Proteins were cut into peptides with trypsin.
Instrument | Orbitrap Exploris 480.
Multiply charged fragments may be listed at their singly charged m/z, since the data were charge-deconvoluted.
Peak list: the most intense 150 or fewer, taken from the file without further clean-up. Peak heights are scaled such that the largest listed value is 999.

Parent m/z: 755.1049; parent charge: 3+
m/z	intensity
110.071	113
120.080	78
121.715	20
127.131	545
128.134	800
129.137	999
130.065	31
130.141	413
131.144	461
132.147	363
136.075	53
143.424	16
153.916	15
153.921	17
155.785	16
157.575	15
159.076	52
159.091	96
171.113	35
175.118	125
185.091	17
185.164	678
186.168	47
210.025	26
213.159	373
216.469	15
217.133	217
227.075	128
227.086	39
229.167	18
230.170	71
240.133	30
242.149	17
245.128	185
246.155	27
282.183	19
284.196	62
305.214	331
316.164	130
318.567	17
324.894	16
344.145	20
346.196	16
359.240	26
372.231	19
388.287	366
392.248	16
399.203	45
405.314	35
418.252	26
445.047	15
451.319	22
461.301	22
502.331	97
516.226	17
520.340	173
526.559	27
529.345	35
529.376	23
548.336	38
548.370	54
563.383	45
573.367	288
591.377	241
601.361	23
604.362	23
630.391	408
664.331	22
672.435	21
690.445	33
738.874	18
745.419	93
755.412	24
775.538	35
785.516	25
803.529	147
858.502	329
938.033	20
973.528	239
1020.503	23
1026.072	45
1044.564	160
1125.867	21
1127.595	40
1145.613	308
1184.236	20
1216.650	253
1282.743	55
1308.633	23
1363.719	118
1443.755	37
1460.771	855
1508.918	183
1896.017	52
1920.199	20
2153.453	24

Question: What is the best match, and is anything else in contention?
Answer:
1. LVASK[+304.2071]PFATADLDTGLIAR, probability 99%

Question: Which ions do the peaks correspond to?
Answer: y1+ (175.118) | y2+ (246.155) | y3+ (359.240) | y5+ (529.345) | y6+ (630.391) | y7+ (745.419) | y8+ (858.502) | y9+ (973.528) | y10+ (1044.564) | y11+ (1145.613) | y12+ (1216.650) | y13+ (1363.719) | y14+ (1460.771) | y17++ (1026.072) | b2+ (213.159) | b3+ (284.196) | b5+ (803.529) | y11-H2O+ (1127.595) | y14-NH3+ (1443.755) | y15-H2O++ (938.033) | b5-H2O+ (785.516) | b9-H2O++ (601.361) | a2+ (185.164) | a5+ (775.538) | internal-AS (159.076) | internal-VA (171.113) | internal-PF-CO (217.133) | internal-PF (245.128) | internal-PFA (316.164) | internal-DLD (344.145) | internal-SK[+304.2071]-H2O (502.331) | internal-SK[+304.2071] (520.340) | internal-ASK[+304.2071]-H2O (573.367) | internal-ASK[+304.2071] (591.377) | internal-VASK[+304.2071] (690.445) | imm F (120.080) | intact tag (305.214) | tag reporter (127.131) | tag reporter (128.134) | tag reporter (129.137) | tag reporter (130.141) | tag reporter (131.144) | tag reporter (132.147) | a2+ M+1 (186.168)

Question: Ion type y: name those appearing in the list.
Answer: y1, y2, y3, y5, y6, y7, y8, y9, y10, y11, y12, y13, y14 and y17.

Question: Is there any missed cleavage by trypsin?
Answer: Missed cleavages: none.

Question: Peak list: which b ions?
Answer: b2, b3 and b5.